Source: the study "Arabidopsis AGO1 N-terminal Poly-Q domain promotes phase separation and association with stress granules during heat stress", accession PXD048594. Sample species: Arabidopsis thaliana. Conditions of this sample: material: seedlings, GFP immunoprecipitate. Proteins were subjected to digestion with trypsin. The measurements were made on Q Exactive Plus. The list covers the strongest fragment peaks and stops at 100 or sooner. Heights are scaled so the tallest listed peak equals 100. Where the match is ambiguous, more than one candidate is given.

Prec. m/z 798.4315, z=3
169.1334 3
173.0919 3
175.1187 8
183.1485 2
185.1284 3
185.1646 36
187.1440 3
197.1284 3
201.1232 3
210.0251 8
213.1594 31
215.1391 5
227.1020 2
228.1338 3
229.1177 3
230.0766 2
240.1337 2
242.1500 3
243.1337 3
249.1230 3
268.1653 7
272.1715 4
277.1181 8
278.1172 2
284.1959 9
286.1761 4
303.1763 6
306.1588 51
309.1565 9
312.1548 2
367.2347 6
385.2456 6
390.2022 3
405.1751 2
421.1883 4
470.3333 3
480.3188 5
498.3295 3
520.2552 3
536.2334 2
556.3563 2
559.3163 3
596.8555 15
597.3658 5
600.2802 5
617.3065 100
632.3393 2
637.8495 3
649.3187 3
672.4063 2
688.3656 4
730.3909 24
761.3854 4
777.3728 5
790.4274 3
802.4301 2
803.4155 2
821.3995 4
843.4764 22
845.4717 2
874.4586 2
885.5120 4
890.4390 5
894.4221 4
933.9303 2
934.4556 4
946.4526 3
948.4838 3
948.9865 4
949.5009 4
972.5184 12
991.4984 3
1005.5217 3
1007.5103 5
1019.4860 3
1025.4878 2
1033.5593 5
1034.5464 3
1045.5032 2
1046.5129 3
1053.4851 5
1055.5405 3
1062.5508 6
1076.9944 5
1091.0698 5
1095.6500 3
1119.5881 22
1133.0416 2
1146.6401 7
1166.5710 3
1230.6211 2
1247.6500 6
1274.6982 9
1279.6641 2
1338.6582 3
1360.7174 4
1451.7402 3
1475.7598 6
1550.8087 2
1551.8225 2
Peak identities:
y1 175.12
y2 306.16
y3 421.19
y4 520.26
y5 617.31
y5^2 309.16
y6 730.39
y7 843.48
y8 972.52
y9 1119.59
y10 1247.65
y11 1360.72
y12 1475.76
y13^2 802.43
y15^2 948.48
y17^2 1055.54
y18^2 1091.07
b2 213.16
b3 284.20
b4 385.25
b5 498.33
b7 790.43
b9 1033.56
b10 1146.64
b11 1274.70
b11^2 637.85
b13 1550.81
y5-NH3 600.28
y10-NH3 1230.62
b4-H2O 367.23
b5-H2O 480.32
a2 185.16
a5 470.33
int PV-CO 169.13
int AT 173.09
int LA 185.13
int TL-CO 187.14
int PV 197.13
int DL-CO 201.12
int TL 215.14
int DL 229.12
int LQ 242.15
int EL 243.13
int FE-CO 249.12
int LAT-H2O 268.17
int FE 277.12
int LAT 286.18
int PVD 312.15
int FEL 390.20
int QFE 405.18
int YEKD 536.23
y15^2 M+1 948.99
b13 M+1 1551.82
Proposed peptide: VLATLYEKDLQFELIPVDMR - 99%
Mods: none; Precursor mass error: +0.6 ppm; Explained intensity: 74%; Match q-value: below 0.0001; Order not shown by the fragments: V1-L2, Y6-E7